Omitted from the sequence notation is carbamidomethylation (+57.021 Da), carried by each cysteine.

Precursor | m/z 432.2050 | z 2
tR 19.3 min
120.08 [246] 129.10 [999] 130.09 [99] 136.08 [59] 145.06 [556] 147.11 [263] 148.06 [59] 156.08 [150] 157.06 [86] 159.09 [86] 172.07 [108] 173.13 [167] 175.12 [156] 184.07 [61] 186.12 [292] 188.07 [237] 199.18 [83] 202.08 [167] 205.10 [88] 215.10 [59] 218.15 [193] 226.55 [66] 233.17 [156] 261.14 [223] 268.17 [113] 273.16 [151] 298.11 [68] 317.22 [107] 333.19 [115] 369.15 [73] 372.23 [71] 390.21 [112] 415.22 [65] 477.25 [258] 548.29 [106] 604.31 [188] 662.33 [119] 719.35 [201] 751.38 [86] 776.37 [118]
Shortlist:
1. SGGGGASGKW - 0.99
Mods: none | Precursor mass error: +2.4 ppm | Share of listed intensity explained: 36% | Bonds covered: 8 of 9 | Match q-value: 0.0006
Peak annotations: [(145.06, "b2"), (159.09, "W immonium"), (172.07, "internal GGG"), (184.07, "b3-H2O"), (202.08, "b3"), (205.10, "y1"), (273.16, "internal SGK"), (298.11, "b5-H2O"), (333.19, "y2"), (369.15, "b6-H2O"), (390.21, "y3"), (477.25, "y4"), (548.29, "y5"), (662.33, "y7"), (719.35, "y8"), (776.37, "y9")]

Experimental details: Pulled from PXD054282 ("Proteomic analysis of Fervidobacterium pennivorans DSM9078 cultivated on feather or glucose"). The sample material stems from Fervidobacterium pennivorans DSM 9078. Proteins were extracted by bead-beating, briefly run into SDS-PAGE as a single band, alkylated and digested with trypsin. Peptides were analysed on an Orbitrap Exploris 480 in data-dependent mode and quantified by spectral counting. Recorded for this sample: strain: DSM 9078; genome: CP003260. The proteins underwent trypsin digestion. Instrument of acquisition: Orbitrap Exploris 480.